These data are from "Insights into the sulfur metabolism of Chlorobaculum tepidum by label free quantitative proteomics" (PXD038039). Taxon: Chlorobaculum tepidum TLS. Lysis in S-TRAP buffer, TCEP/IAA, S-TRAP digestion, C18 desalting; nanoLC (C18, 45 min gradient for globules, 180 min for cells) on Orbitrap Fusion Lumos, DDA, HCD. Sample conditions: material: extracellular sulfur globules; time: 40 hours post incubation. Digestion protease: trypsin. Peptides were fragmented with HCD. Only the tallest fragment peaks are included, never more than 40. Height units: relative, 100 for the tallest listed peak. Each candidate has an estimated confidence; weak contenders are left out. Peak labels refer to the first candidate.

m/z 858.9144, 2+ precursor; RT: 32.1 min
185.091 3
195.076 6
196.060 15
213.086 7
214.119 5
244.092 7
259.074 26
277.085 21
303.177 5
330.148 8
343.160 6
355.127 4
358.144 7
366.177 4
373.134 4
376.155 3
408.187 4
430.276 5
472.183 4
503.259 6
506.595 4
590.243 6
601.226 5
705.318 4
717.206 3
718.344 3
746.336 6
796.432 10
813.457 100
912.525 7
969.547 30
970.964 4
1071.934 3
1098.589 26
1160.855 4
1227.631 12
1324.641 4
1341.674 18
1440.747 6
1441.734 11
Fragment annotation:
y4	430.276
y8	813.457
y9	912.525
y10	969.547
y11	1098.589
y12	1227.631
y13	1341.674
y14	1440.747
b2	277.085
b3	376.155
y8-NH3	796.432
y13-NH3	1324.641
b2-CH4SO	213.086
b2-H2O	259.074
b3-H2O	358.144
b4-H2O	472.183
b5-H2O	601.226
internal VN	214.119
internal NE	244.092
internal VNE	343.160
internal NEE-H2O	355.127
internal NEE	373.134
Possible sequences:
1) EM(ox)VNEEGVPANTALAR - firm
Monoisotopic mass: 1715.8148 Da
Bonds covered: 8 of 15
From protein: Penicillin-binding protein 1 (ponA, Q8KFZ4)
Protein positions: 340-355